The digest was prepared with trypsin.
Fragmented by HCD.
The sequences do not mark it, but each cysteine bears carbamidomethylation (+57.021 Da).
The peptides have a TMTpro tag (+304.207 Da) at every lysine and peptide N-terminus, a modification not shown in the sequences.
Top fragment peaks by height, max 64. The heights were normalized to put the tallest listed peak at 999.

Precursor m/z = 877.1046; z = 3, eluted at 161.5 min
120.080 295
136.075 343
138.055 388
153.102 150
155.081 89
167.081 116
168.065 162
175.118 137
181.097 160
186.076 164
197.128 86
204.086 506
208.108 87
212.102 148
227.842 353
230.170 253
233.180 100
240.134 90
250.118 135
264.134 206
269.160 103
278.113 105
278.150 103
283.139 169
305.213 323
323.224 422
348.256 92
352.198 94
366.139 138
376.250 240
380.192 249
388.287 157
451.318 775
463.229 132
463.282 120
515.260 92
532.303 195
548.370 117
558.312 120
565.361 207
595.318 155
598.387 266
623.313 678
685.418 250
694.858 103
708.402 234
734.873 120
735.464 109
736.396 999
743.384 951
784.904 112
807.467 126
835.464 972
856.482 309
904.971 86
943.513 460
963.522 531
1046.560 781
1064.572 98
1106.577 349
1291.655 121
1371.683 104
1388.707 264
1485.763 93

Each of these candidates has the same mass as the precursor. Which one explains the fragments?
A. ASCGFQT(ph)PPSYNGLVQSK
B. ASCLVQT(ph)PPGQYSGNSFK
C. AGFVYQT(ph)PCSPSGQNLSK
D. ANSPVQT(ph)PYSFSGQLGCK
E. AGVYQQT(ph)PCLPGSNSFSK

Final answer: B, ASCLVQT(ph)PPGQYSGNSFK. Count the b and y ions that match: 4 for A, 17 for B, 2 for C, 2 for D and 3 for E.

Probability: 0.99
Matched peaks: immonium F = 120.080; immonium Y = 136.075; PG internal = 155.081; PGQ internal = 283.139; intact tag = 305.213; a1+ = 348.256; b1+ = 376.250; PPGQ internal = 380.192; y1+ = 451.318; b2+ = 463.282; a3+ = 595.318; y2+ = 598.387; b3+ = 623.313; y3+ = 685.418; y10++ = 694.858; a4+ = 708.402; y11-NH3++ = 734.873; b4+ = 736.396; y11++ = 743.384; y12-H3PO4++ = 784.904; a5+ = 807.467; b5+ = 835.464; y5+ = 856.482; y6+ = 943.513; b6+ = 963.522; b7-H3PO4+ = 1046.560; y7+ = 1106.577; y9+ = 1291.655; y10-NH3+ = 1371.683; y10+ = 1388.707; y11+ = 1485.763